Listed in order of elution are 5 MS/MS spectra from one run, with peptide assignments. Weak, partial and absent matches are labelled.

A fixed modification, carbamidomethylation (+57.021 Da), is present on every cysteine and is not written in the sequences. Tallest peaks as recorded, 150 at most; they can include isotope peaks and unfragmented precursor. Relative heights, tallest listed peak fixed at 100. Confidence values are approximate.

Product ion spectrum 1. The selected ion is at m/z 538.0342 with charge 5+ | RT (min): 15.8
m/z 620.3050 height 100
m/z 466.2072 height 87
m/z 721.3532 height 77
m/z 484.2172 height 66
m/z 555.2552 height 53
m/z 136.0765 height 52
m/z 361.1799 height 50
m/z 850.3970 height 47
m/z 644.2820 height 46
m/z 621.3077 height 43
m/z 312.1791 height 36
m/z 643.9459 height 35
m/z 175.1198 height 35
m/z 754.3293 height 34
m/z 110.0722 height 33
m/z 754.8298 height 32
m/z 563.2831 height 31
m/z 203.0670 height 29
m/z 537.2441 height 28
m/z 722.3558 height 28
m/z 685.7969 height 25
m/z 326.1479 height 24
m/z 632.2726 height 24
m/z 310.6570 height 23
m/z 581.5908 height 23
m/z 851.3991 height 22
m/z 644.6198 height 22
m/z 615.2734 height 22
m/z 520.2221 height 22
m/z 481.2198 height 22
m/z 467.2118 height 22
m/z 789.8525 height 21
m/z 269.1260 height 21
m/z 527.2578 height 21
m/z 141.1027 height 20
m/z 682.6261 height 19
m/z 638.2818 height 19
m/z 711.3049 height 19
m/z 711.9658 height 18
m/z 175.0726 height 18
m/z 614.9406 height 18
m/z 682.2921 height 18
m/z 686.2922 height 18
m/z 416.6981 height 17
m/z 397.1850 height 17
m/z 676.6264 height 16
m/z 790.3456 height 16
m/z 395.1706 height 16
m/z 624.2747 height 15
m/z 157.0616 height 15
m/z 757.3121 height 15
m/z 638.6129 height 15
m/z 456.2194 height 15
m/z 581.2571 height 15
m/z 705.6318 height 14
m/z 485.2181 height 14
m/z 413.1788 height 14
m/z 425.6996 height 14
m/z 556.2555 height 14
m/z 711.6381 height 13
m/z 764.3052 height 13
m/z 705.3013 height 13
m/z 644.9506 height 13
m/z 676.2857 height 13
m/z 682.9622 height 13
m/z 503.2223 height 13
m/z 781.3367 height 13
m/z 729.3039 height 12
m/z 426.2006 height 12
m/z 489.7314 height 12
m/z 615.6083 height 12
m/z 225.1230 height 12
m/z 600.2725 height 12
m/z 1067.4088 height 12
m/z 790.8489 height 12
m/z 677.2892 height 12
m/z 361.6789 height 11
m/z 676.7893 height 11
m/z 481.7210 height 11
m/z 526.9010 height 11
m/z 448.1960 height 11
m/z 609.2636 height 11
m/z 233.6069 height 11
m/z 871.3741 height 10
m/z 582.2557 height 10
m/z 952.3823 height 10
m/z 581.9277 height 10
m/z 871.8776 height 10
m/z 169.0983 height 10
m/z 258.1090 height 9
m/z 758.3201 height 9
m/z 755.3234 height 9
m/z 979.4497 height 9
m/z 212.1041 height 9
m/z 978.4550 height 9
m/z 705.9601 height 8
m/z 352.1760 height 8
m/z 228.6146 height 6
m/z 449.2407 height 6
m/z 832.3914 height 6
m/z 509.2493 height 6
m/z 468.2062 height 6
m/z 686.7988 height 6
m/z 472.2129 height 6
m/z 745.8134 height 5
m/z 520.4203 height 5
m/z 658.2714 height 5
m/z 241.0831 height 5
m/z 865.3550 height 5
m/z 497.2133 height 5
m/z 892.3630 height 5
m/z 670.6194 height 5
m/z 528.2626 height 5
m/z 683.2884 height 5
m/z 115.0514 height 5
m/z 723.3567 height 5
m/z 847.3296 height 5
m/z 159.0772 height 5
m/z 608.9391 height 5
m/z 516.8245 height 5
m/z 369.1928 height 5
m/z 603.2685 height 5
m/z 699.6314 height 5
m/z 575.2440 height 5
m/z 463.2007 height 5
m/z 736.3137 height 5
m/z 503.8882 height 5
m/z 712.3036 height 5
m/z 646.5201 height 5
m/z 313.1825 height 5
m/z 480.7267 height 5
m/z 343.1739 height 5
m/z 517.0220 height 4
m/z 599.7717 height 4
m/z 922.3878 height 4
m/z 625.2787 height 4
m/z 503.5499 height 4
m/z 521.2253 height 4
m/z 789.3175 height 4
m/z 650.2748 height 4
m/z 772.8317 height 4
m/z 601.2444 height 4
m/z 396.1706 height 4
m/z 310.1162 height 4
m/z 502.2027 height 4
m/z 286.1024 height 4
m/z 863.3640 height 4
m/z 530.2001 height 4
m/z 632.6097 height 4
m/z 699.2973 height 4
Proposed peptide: APGGGGSASDSTYAHGN(+0.98)GYQETGGGHHR
Match probability: 0.98
Close rivals: nothing close
Precursor error: +5.9 ppm; From protein: E3 ubiquitin-protein ligase ZNRF1 (ZNRF1, Q8ND25); Position in protein: 85-112; Protein's organism: Homo sapiens; Order not shown by the fragments: A1-P2, G16-N17, G18-Y19
Peaks accounted for:
* 110.0722 = immonium H
* 115.0514 = internal GG
* 136.0765 = immonium Y
* 141.1027 = a(2)
* 159.0772 = internal SA
* 169.0983 = b(2)
* 175.0726 = internal SD-28
* 175.1198 = y(1)
* 203.0670 = internal SD
* 212.1041 = internal PGG
* 225.1230 = y(3)^2+
* 258.1090 = internal QE
* 269.1260 = internal PGGG
* 310.1162 = internal HGN(+0.98)
* 310.6570 = y(6)^2+
* 312.1791 = y(2)
* 313.1825 = y(2) isotope
* 326.1479 = internal PGGGG
* 352.1760 = y(7)-18^2+
* 361.1799 = y(7)^2+
* 361.6789 = y(7)^2+ isotope
* 369.1928 = a(6)
* 397.1850 = b(6)
* 413.1788 = internal PGGGGS
* 416.6981 = y(8)-18^2+
* 425.6996 = y(8)^2+
* 426.2006 = y(8)^2+ isotope
* 449.2407 = y(3)
* 456.2194 = a(7)
* 466.2072 = b(7)-18
* 467.2118 = b(7)-18 isotope
* 480.7267 = y(9)-18^2+
* 481.2198 = y(9)-17^2+
* 481.7210 = y(9)-17^2+ isotope
* 484.2172 = b(7)
* 485.2181 = b(7) isotope
* 489.7314 = y(9)^2+
* 503.2223 = y(14)^3+
* 526.9010 = y(15)^3+
* 527.2578 = a(8)
* 528.2626 = a(8) isotope
* 555.2552 = b(8)
* 556.2555 = b(8) isotope
* 563.2831 = y(5)
* 581.2571 = y(16)^3+
* 581.5908 = y(16)^3+ isotope
* 581.9277 = y(16)^3+ 2nd isotope
* 599.7717 = y(11)^2+
* 614.9406 = y(17)^3+
* 615.2734 = y(17)^3+ isotope
* 615.6083 = y(17)^3+ 2nd isotope
* 620.3050 = y(6)
* 621.3077 = y(6) isotope
* 624.2747 = b(9)-18
* 625.2787 = b(9)-18 isotope
* 643.9459 = y(18)^3+
* 644.2820 = y(18)^3+ isotope
* 644.6198 = y(18)^3+ 2nd isotope
* 644.9506 = y(18)^3+ 3rd isotope
* 682.2921 = y(19)^3+
* 682.6261 = y(19)^3+ isotope
* 682.9622 = y(19)^3+ 2nd isotope
* 685.7969 = y(13)^2+
* 686.2922 = y(13)^2+ isotope
* 686.7988 = y(13)^2+ 2nd isotope
* 711.3049 = y(20)^3+
* 711.6381 = y(20)^3+ isotope
* 721.3532 = y(7)
* 722.3558 = y(7) isotope
* 723.3567 = y(7) 2nd isotope
* 745.8134 = y(14)-17^2+
* 754.3293 = y(14)^2+
* 754.8298 = y(14)^2+ isotope
* 757.3121 = b(10)
* 758.3201 = b(10) isotope
* 764.3052 = b(18)-18^2+
* 781.3367 = y(15)-17^2+
* 789.8525 = y(15)^2+
* 832.3914 = y(8)-18
* 850.3970 = y(8)
* 851.3991 = y(8) isotope
* 871.3741 = y(16)^2+
* 871.8776 = y(16)^2+ isotope
* 978.4550 = y(9)
* 979.4497 = y(9) isotope

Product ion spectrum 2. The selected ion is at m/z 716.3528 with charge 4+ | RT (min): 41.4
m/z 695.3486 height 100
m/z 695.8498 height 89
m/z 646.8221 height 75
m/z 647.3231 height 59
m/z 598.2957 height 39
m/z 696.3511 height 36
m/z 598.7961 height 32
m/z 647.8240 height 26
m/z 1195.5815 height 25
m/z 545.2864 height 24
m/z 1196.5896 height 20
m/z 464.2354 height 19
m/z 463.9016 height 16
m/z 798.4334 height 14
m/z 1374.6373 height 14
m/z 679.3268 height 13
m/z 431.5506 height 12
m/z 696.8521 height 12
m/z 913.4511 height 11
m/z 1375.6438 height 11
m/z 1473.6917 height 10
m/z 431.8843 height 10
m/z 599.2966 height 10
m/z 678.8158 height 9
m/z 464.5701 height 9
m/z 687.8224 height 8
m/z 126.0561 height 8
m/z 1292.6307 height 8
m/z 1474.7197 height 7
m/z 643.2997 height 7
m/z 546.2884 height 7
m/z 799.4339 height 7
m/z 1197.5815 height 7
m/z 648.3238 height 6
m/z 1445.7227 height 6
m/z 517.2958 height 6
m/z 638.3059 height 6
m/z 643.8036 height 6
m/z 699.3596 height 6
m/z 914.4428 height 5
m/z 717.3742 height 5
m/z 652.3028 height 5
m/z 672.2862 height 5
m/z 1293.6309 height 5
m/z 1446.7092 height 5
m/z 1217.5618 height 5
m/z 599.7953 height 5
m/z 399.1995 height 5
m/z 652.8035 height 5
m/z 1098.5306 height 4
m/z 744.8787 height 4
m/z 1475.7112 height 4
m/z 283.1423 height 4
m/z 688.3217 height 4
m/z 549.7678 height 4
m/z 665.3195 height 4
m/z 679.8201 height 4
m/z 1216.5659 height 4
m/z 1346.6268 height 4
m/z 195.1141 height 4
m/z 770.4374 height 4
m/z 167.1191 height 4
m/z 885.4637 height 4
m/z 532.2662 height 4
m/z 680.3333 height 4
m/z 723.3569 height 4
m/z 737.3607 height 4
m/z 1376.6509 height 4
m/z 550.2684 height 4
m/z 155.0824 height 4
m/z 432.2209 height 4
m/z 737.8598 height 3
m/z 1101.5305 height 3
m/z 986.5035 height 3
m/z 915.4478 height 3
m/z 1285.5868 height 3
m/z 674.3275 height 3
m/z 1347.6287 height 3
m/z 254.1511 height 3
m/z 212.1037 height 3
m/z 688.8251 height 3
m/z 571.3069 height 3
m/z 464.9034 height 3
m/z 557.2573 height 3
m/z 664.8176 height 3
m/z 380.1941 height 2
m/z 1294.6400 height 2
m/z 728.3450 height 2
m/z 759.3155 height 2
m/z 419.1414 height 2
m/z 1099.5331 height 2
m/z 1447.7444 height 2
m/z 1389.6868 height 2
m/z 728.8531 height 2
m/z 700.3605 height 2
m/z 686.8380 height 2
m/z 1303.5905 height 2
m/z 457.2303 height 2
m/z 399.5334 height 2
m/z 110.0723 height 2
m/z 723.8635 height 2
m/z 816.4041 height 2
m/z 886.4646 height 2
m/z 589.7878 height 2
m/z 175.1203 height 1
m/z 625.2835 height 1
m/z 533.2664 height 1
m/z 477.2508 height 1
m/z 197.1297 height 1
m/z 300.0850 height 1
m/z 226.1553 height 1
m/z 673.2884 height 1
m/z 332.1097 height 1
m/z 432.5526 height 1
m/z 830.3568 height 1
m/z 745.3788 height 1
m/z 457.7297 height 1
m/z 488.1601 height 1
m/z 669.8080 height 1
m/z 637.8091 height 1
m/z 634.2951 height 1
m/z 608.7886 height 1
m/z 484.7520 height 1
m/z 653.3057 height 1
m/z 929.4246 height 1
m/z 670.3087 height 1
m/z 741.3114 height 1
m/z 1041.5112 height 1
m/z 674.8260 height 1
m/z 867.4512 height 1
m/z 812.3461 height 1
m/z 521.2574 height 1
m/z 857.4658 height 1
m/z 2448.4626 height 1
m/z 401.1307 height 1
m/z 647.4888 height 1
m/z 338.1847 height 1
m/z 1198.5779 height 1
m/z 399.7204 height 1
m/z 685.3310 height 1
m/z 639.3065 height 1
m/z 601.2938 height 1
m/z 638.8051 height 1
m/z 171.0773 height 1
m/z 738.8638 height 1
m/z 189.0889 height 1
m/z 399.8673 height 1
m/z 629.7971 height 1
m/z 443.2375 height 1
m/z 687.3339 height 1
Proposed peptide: SRGPFPGVSTDDSAVPPPGGAPHFGHYR
Match probability: 0.99
Close rivals: nothing close
Precursor error: +6.5 ppm; From protein: E3 ubiquitin-protein ligase ZNRF1 (ZNRF1, Q8ND25); Position in protein: 11-38; Protein's organism: Homo sapiens; Order not shown by the fragments: S1-F5, P6-G7, G20-A21, H23-F24, G25-H26
Peaks accounted for:
* 110.0723 = immonium H
* 155.0824 = internal GP
* 167.1191 = internal PP-28
* 171.0773 = internal ST-18
* 175.1203 = y(1)
* 189.0889 = internal ST
* 195.1141 = internal PP
* 197.1297 = internal VP
* 212.1037 = internal PGG
* 254.1511 = internal PGV
* 283.1423 = internal PGGA
* 332.1097 = internal TDD
* 338.1847 = y(2)
* 380.1941 = internal PPGGA
* 399.1995 = y(11)^3+
* 399.5334 = y(11)^3+ isotope
* 399.7204 = b(8)^2+
* 399.8673 = y(11)^3+ 2nd isotope
* 419.1414 = internal STDD
* 431.5506 = y(12)^3+
* 431.8843 = y(12)^3+ isotope
* 432.2209 = y(12)^3+ 2nd isotope
* 432.5526 = y(12)^3+ 3rd isotope
* 443.2375 = b(9)^2+
* 457.2303 = y(7)^2+
* 457.7297 = y(7)^2+ isotope
* 463.9016 = y(13)^3+
* 464.2354 = y(13)^3+ isotope
* 464.5701 = y(13)^3+ 2nd isotope
* 464.9034 = y(13)^3+ 3rd isotope
* 477.2508 = internal PPPGGA
* 484.7520 = b(10)-18^2+
* 521.2574 = y(9)^2+
* 532.2662 = y(4)
* 533.2664 = y(4) isotope
* 545.2864 = b(5)
* 546.2884 = b(5) isotope
* 549.7678 = y(10)^2+
* 550.2684 = y(10)^2+ isotope
* 557.2573 = internal PGVSTD
* 589.7878 = y(11)-17^2+
* 598.2957 = y(11)^2+
* 598.7961 = y(11)^2+ isotope
* 599.2966 = y(11)^2+ 2nd isotope
* 599.7953 = y(11)^2+ 3rd isotope
* 608.7886 = b(12)^2+
* 638.3059 = y(12)-17^2+
* 638.8051 = y(12)-17^2+ isotope
* 639.3065 = y(12)-17^2+ 2nd isotope
* 643.2997 = b(13)-18^2+
* 643.8036 = b(13)-18^2+ isotope
* 646.8221 = y(12)^2+
* 647.3231 = y(12)^2+ isotope
* 647.8240 = y(12)^2+ 2nd isotope
* 648.3238 = y(12)^2+ 3rd isotope
* 652.3028 = b(13)^2+
* 652.8035 = b(13)^2+ isotope
* 653.3057 = b(13)^2+ 2nd isotope
* 678.8158 = b(14)-18^2+
* 686.8380 = y(13)-17^2+
* 687.3339 = y(13)-17^2+ isotope
* 687.8224 = b(14)^2+
* 688.3217 = b(14)^2+ isotope
* 688.8251 = b(14)^2+ 2nd isotope
* 695.3486 = y(13)^2+
* 695.8498 = y(13)^2+ isotope
* 696.3511 = y(13)^2+ 2nd isotope
* 696.8521 = y(13)^2+ 3rd isotope
* 699.3596 = b(7)
* 700.3605 = b(7) isotope
* 728.3450 = b(15)-18^2+
* 728.8531 = b(15)-18^2+ isotope
* 737.3607 = b(15)^2+
* 737.8598 = b(15)^2+ isotope
* 744.8787 = y(14)^2+
* 745.3788 = y(14)^2+ isotope
* 770.4374 = a(8)
* 798.4334 = b(8)
* 799.4339 = b(8) isotope
* 816.4041 = y(6)
* 857.4658 = a(9)
* 867.4512 = b(9)-18
* 885.4637 = b(9)
* 886.4646 = b(9) isotope
* 913.4511 = y(7)
* 986.5035 = b(10)
* 1041.5112 = y(9)
* 1098.5306 = y(10)
* 1099.5331 = y(10) isotope
* 1101.5305 = b(11)
* 1195.5815 = y(11)
* 1196.5896 = y(11) isotope
* 1216.5659 = b(12)
* 1217.5618 = b(12) isotope
* 1285.5868 = b(13)-18
* 1292.6307 = y(12)
* 1293.6309 = y(12) isotope
* 1294.6400 = y(12) 2nd isotope
* 1303.5905 = b(13)
* 1374.6373 = b(14)
* 1375.6438 = b(14) isotope
* 1376.6509 = b(14) 2nd isotope
* 1389.6868 = y(13)
* 1473.6917 = b(15)

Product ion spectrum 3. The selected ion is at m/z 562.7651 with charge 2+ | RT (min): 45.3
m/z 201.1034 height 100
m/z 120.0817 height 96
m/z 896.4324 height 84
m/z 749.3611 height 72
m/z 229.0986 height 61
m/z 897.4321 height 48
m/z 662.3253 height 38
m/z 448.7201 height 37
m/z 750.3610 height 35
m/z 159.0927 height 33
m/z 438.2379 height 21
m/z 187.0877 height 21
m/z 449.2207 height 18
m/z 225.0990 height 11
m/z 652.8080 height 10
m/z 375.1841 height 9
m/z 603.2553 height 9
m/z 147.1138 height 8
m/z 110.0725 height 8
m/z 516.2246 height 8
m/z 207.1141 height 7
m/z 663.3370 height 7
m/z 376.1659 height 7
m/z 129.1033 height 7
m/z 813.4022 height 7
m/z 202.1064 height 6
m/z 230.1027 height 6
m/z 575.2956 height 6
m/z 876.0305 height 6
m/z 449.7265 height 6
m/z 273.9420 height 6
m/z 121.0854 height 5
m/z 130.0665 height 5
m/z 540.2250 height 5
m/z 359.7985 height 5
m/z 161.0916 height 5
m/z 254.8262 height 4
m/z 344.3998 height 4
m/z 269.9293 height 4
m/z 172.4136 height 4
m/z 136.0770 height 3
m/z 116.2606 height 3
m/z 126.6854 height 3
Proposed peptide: (+42.01)-WFSSHSGFK
Match probability: 0.99
Close rivals: nothing close
Precursor error: +6.2 ppm; From protein: E3 ubiquitin-protein ligase ZNRF1 (ZNRF1, Q8ND25); Position in protein: 136-144; Protein's organism: Homo sapiens; Order not shown by the fragments: S6-F8
Peaks accounted for:
* 110.0725 = immonium H
* 120.0817 = immonium F
* 121.0854 = immonium F isotope
* 129.1033 = y(1)-18
* 147.1138 = y(1)
* 159.0927 = immonium W
* 201.1034 = a(1)
* 202.1064 = a(1) isotope
* 225.0990 = internal SH
* 229.0986 = b(1)
* 230.1027 = b(1) isotope
* 375.1841 = y(7)^2+
* 376.1659 = b(2)
* 438.2379 = y(4)
* 448.7201 = y(8)^2+
* 449.2207 = y(8)^2+ isotope
* 449.7265 = y(8)^2+ 2nd isotope
* 575.2956 = y(5)
* 662.3253 = y(6)
* 749.3611 = y(7)
* 750.3610 = y(7) isotope
* 896.4324 = y(8)
* 897.4321 = y(8) isotope

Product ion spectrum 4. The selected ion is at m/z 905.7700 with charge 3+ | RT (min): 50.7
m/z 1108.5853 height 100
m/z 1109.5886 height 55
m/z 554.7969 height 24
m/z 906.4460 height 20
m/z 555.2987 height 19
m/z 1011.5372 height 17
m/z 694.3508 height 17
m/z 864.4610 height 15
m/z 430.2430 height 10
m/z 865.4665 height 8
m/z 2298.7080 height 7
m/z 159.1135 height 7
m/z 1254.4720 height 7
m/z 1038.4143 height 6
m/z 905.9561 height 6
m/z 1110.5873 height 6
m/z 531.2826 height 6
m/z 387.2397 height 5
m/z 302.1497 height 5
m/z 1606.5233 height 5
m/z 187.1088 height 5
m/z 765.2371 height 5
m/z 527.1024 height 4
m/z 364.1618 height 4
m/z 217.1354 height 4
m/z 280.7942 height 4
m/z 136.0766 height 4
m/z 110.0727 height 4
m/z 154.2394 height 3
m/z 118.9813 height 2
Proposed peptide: SVSSVAGMGM(+15.99)DPSTAGGVPFGLYTPASR
Match probability: 0.45
Close rivals: SVSSVAGM(+15.99)GMDPSTAGGVPFGLYTPASR 0.40
The fragments leave the site open.
From protein: E3 ubiquitin-protein ligase ZNRF1 (ZNRF1, Q8ND25); Position in protein: 50-77; Protein's organism: Homo sapiens
Peaks accounted for (first sequence):
* 136.0766 = immonium Y
* 159.1135 = a(2)
* 187.1088 = b(2)
* 302.1497 = internal PFG
* 430.2430 = y(4)
* 531.2826 = b(6)
* 554.7969 = y(10)^2+
* 555.2987 = y(10)^2+ isotope
* 694.3508 = y(6)
* 864.4610 = y(8)
* 865.4665 = y(8) isotope
* 1011.5372 = y(9)
* 1108.5853 = y(10)
* 1109.5886 = y(10) isotope
* 1110.5873 = y(10) 2nd isotope

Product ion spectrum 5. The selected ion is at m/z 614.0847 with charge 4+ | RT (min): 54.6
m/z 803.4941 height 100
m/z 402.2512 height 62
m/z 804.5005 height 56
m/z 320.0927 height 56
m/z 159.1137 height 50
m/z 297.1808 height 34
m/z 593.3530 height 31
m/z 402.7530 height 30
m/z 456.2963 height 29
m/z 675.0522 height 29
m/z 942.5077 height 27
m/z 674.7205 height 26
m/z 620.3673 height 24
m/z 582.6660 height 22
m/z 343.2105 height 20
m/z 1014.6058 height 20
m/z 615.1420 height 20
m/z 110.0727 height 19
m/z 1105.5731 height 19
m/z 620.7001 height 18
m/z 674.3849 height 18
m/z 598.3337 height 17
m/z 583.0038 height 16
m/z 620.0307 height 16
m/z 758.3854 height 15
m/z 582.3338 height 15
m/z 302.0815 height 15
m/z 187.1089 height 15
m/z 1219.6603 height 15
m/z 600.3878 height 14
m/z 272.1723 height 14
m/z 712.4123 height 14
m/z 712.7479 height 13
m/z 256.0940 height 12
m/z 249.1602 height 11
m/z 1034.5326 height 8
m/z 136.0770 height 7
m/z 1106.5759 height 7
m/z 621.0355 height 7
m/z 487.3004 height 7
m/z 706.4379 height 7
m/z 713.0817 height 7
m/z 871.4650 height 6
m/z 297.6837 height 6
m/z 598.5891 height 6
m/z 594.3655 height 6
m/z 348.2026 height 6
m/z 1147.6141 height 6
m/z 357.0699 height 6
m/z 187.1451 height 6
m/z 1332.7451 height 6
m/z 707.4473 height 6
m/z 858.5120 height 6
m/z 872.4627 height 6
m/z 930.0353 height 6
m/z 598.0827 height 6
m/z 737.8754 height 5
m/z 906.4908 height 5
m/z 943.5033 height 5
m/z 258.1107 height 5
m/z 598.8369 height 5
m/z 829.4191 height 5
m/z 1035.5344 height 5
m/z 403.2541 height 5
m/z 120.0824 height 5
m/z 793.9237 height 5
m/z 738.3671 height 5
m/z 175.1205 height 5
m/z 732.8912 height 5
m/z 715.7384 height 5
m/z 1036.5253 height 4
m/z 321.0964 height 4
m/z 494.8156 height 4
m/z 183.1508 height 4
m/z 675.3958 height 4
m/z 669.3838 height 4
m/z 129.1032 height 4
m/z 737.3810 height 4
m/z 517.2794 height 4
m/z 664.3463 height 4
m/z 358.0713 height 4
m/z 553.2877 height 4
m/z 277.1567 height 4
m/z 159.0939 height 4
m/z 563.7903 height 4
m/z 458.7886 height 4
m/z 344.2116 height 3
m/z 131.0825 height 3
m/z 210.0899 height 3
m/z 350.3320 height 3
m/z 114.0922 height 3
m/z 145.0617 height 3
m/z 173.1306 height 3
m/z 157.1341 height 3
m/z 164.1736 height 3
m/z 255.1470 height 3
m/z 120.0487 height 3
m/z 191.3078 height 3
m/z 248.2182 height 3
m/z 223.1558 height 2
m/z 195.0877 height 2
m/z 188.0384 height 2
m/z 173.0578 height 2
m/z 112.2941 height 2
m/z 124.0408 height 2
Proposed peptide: DGM(+15.99)LYLGSRASLADALPLHIAPR
Match probability: 0.99
Close rivals: nothing close
Precursor error: +8.2 ppm; From protein: E3 ubiquitin-protein ligase ZNRF1 (ZNRF1, Q8ND25); Position in protein: 113-135; Protein's organism: Homo sapiens; Order not shown by the fragments: D1-G2, G7-A15
Peaks accounted for:
* 110.0727 = immonium H
* 136.0770 = immonium Y
* 145.0617 = a(2)
* 173.0578 = b(2)
* 175.1205 = y(1)
* 249.1602 = internal LY-28
* 255.1470 = y(2)-17
* 256.0940 = b(3)-64
* 258.1107 = internal ADA
* 272.1723 = y(2)
* 277.1567 = internal LY
* 297.1808 = y(5)^2+
* 297.6837 = y(5)^2+ isotope
* 302.0815 = b(3)-18
* 320.0927 = b(3)
* 321.0964 = b(3) isotope
* 343.2105 = y(3)
* 344.2116 = y(3) isotope
* 348.2026 = internal PLH
* 402.2512 = y(7)^2+
* 402.7530 = y(7)^2+ isotope
* 403.2541 = y(7)^2+ 2nd isotope
* 456.2963 = y(4)
* 458.7886 = y(8)^2+
* 582.3338 = y(17)^3+
* 582.6660 = y(17)^3+ isotope
* 583.0038 = y(17)^3+ 2nd isotope
* 593.3530 = y(5)
* 598.0827 = precursor-64^4+
* 620.0307 = y(18)^3+
* 620.3673 = y(18)^3+ isotope
* 620.7001 = y(18)^3+ 2nd isotope
* 621.0355 = y(18)^3+ 3rd isotope
* 674.3849 = y(19)^3+
* 674.7205 = y(19)^3+ isotope
* 675.0522 = y(19)^3+ 2nd isotope
* 706.4379 = y(6)
* 707.4473 = y(6) isotope
* 803.4941 = y(7)
* 804.5005 = y(7) isotope

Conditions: Source species: Homo sapiens. Digestion enzyme: trypsin. The spectra were recorded with HCD fragmentation.